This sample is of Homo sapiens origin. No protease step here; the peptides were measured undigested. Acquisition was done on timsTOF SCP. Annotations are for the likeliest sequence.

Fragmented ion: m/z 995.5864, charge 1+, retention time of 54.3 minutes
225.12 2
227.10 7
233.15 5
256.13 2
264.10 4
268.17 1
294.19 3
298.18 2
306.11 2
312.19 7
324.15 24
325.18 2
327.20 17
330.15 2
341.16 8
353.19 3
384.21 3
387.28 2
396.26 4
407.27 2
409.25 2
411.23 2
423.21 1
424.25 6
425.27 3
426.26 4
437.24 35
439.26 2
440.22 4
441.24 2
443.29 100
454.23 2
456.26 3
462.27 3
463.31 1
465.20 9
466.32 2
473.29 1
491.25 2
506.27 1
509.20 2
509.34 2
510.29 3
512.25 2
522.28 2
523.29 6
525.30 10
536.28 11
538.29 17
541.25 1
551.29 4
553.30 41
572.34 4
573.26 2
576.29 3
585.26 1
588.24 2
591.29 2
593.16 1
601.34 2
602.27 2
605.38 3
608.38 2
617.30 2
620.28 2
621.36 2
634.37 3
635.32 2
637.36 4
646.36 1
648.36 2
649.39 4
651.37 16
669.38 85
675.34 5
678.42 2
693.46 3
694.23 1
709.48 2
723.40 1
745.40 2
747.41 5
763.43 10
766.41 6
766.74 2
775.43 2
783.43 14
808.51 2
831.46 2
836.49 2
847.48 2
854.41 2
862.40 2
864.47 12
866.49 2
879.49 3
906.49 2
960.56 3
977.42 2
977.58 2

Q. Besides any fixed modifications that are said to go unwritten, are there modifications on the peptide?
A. Nope.

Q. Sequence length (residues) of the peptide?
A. A total of 9 residues.

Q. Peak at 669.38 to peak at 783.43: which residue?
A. The separation is 114.05, consistent with asparagine (N) at residue mass 114.04.

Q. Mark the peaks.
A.
* 443.29 = y4
* 669.38 = y6
* 553.30 = b5
* 437.24 = internal PEPI
* 538.29 = internal PEPIT
* 327.20 = b3
* 651.37 = y6-18
* 783.43 = y7
* 864.47 = b8
* 536.28 = b5-17
* 525.30 = a5
* 763.43 = b7
* 227.10 = internal PE
* 312.19 = internal PIT
* 424.25 = b4
* 766.41 = y7-17
* 233.15 = y2
* 396.26 = a4
* 572.34 = y5
* 425.27 = y4-18
* 879.49 = y8-17
* 454.23 = internal INPE
* 977.58 = precursor-18
* 441.24 = internal EPIT
* 745.40 = b7-18
* 847.48 = b8-17
* 836.49 = a8
* 325.18 = internal INP

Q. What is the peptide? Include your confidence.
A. VINPEPITL
P(correct): 99%
Could also be: n/a

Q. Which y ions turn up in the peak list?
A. y2, y4, y5, y6 and y7.

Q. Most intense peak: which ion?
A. m/z 443.29 = y4; the last 4 residues (PITL), charge 1+.

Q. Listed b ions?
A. b3, b4, b5, b7 and b8.

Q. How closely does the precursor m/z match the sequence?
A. The calculated m/z comes out at 995.5772, for an error of +9.3 ppm.